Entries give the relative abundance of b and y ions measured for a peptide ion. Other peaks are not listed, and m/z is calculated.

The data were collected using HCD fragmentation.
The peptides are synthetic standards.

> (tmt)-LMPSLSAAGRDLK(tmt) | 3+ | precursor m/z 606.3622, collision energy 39
    343.25 [999] b1
    376.28 [599] y1
    409.26 [30] y5++
    474.29 [579] b2
    480.30 [60] y7++
    489.36 [380] y2
    580.35 [70] y9++
    604.39 [220] y3
    607.35 [140] b10++
    623.87 [50] y10++
    658.38 [290] b4
    664.86 [110] b11++
    672.40 [659] y11++
    737.92 [310] y12++
    771.46 [130] b5
    858.50 [110] b6
    888.55 [40] y6
    929.53 [70] b7
    1046.62 [80] y8
    1057.59 [100] b9
    1159.70 [60] y9
    1246.73 [60] y10
    1343.78 [200] y11

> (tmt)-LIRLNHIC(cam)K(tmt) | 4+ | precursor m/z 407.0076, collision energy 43
    268.66 [30] y2++
    306.72 [340] b3++
    343.25 [350] b1
    363.27 [60] b4++
    376.28 [619] y1
    393.73 [20] y4++
    420.29 [709] b5++
    456.34 [180] b2
    488.82 [150] b6++
    536.31 [999] y2
    545.36 [20] b7++
    612.44 [30] b3
    649.39 [80] y3
    725.52 [20] b4
    839.57 [130] b5

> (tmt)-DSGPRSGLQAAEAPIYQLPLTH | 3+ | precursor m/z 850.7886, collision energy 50
    129.07 [10] y2++
    156.08 [999] y1
    257.12 [320] y2
    345.20 [170] b1
    370.21 [30] y3
    371.71 [30] b5++
    432.23 [60] b2
    443.73 [30] b7++
    467.26 [40] y4
    489.25 [80] b3
    500.27 [70] b8++
    564.30 [310] b9++
    599.82 [290] b10++
    635.34 [300] b11++
    699.86 [529] b12++
    712.38 [20] y13++
    735.38 [160] b13++
    742.40 [10] b5
    783.91 [30] b14++
    999.54 [20] b8
    1127.60 [10] b9
    1198.64 [10] b10
    1269.67 [10] b11
    1398.72 [50] b12
    1469.75 [10] b13

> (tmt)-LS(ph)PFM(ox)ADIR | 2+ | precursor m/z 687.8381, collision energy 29
    175.12 [80] y1
    288.20 [999] y2
    343.25 [80] b1
    510.25 [120] b2
    621.30 [10] y5
    754.37 [20] b4
    865.42 [140] y7
    1087.47 [130] b7
    1200.56 [10] b8

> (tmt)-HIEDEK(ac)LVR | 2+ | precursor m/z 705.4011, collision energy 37
    175.12 [999] y1
    274.19 [70] y2
    362.70 [20] b4++
    367.23 [500] b1
    387.27 [40] y3
    480.31 [170] b2
    512.27 [140] b6++
    557.38 [260] y4
    568.81 [30] b7++
    609.36 [80] b3
    686.42 [519] y5
    724.38 [270] b4
    801.45 [140] y6
    853.43 [140] b5
    930.49 [160] y7
    1023.53 [170] b6
    1043.57 [300] y8
    1136.61 [50] b7

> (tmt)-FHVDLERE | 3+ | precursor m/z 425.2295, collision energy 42
    148.06 [30] y1
    257.65 [80] b2++
    304.16 [180] y2
    364.70 [100] b4++
    377.24 [999] b1
    433.20 [70] y3
    514.30 [300] b2
    546.29 [230] y4
    661.32 [200] y5
    728.39 [20] b4
    760.38 [40] y6

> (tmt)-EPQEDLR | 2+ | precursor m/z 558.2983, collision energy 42
    175.12 [300] y1
    288.20 [999] y2
    359.21 [350] b1
    379.20 [10] y6++
    403.23 [40] y3
    456.27 [20] b2
    532.27 [10] y4
    584.32 [60] b3
    713.37 [60] b4
    757.38 [190] y6
    828.39 [300] b5

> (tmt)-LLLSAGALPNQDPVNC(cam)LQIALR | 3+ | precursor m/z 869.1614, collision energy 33
    175.12 [170] y1
    288.20 [100] y2
    343.25 [100] b1
    359.24 [150] y3
    456.34 [110] b2
    472.32 [120] y4
    569.42 [110] b3
    592.33 [180] y10++
    600.38 [110] y5
    656.45 [120] b4
    713.47 [70] y6
    727.49 [110] b5
    784.51 [320] b6
    819.43 [240] y14++
    855.55 [999] b7
    873.50 [160] y7
    875.97 [50] y15++
    968.63 [899] b8
    987.54 [260] y8
    1086.61 [40] y9
    1183.66 [659] y10
    1298.69 [110] y11
    1422.82 [50] b12
    1426.75 [40] y12
    1637.84 [90] y14

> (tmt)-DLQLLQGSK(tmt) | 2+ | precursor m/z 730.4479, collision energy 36
    345.20 [699] b1
    376.28 [250] y1
    458.28 [410] b2
    463.31 [170] y2
    520.33 [699] y3
    558.35 [150] y8++
    586.34 [999] b3
    648.39 [689] y4
    699.42 [849] b4
    761.47 [679] y5
    812.51 [589] b5
    874.56 [440] y6
    940.57 [360] b6
    997.59 [100] b7
    1002.61 [290] y7
    1084.62 [70] b8
    1115.70 [280] y8